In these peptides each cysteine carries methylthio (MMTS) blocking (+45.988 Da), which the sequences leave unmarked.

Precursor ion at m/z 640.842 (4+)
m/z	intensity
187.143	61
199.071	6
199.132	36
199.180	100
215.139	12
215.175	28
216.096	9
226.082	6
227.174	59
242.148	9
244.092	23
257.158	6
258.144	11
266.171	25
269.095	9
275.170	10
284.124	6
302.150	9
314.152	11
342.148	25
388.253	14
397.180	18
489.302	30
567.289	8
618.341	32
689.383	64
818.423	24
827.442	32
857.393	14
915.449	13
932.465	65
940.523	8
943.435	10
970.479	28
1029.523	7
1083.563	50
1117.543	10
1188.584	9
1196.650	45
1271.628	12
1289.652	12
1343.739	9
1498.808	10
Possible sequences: {"IIIDEVRDEIFATINEAETLQK": "high"}
PTMs: none | Molecular formula: C113H186N28O39 | Calculated mass: 2559.3432 Da | Intensity explained: 65% | From protein: Deadenylation-dependent mRNA-decapping factor PAT1 (PAT1, P25644) | Taxon: Saccharomyces cerevisiae | Stretches of unproven order: I3-E9, F11-I14, Q21-K22
Marked peaks: 187.143 -> int(TI-CO), 199.180 -> a2, 215.139 -> int(TI), 216.096 -> int(NE-CO), 226.082 -> int(NE-H2O), 227.174 -> b2, 242.148 -> int(LQ), 244.092 -> int(NE), 257.158 -> y2-H2O, 258.144 -> y2-NH3, 275.170 -> y2, 388.253 -> y3, 489.302 -> y4, 618.341 -> y5, 689.383 -> y6, 818.423 -> y7, 915.449 -> y8-NH3, 932.465 -> y8, 1083.563 -> b9, 1196.650 -> b10

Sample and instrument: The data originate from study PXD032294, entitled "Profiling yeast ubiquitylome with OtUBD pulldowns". Source organism: Saccharomyces cerevisiae. Sample conditions: material: whole cell lysate, affinity pulldown eluate; medium: YPD; time: mid-exponential phase. Digest: trypsin. Instrument: Q Exactive.